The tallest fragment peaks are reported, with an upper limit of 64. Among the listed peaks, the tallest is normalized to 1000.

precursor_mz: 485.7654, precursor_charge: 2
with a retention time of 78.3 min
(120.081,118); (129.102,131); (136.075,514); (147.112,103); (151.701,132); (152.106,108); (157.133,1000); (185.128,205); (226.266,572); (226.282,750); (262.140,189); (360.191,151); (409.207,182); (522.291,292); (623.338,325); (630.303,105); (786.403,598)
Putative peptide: ALYTLFDK (0.99)
PTMs: none
Formula: C47H71N9O13
Calculated mass: 969.5171 Da
Mass error: -0.9 ppm
Explained intensity: 67%
From protein: Succinate--CoA ligase [ADP-forming] subunit beta, mitochondrial (CHLRE_17g703700v5, A8IQ05)
Residues whose order the peaks leave open: A1-L2
Fragment ions:
a2 157.133
y6 786.403
Y immonium 136.075
y5 623.338
y4 522.291
b2 185.128
y2 262.140
y3 409.207
y1-H2O 129.102
F immonium 120.081
y1 147.112

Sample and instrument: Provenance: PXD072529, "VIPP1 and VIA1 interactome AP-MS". Species listed for the study: Synechocystis sp. PCC 6803 and Chlamydomonas reinhardtii. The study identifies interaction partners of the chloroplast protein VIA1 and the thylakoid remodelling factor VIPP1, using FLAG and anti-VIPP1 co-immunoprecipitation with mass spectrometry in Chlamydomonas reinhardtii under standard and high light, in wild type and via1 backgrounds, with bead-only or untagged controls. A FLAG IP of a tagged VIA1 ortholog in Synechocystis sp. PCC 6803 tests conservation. The sample: extract: co-immunoprecipitation eluate, in-gel trypsin digest. Digest: trypsin. Fragmentation was carried out by HCD.